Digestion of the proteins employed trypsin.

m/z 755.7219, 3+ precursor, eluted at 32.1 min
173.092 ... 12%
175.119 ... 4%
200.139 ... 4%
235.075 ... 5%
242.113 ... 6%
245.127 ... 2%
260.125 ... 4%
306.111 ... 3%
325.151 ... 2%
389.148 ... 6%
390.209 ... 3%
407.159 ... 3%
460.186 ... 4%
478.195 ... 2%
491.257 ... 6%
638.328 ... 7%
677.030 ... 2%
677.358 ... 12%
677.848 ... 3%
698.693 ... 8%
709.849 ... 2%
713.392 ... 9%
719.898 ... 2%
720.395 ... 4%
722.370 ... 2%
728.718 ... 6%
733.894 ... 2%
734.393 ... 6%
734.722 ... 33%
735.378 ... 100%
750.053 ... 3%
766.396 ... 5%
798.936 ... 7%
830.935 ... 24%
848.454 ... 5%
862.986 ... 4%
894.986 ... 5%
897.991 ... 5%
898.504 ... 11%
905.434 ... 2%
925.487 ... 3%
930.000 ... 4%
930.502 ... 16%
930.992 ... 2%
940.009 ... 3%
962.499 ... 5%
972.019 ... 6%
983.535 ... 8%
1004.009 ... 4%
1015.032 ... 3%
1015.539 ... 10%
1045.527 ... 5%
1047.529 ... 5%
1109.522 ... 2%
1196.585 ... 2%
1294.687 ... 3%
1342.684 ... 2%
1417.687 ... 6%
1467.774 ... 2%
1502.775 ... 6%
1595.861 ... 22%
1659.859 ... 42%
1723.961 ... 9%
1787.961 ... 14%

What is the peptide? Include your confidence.
TASM[Oxidation]AKPRPISM[Oxidation]NLPFTGASR
Estimated confidence: confident, 99%

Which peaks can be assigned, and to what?
173.092 b2, 175.119 y1, 200.139 int(AK), 235.075 int(SM[Oxidation]), 242.113 b3-18, 245.127 y2-17, 260.125 b3, 306.111 int(ASM[Oxidation]), 389.148 b4-18, 390.209 y4, 407.159 b4, 460.186 b5-18, 478.195 b5, 491.257 y5, 638.328 y6, 735.378 y7, 750.053 parent-17^3, 848.454 y8, 930.000 y17^2, 962.499 y9, 1196.585 y11, 1417.687 b13, 1595.861 y15-64, 1659.859 y15, 1723.961 y16-64, 1787.961 y16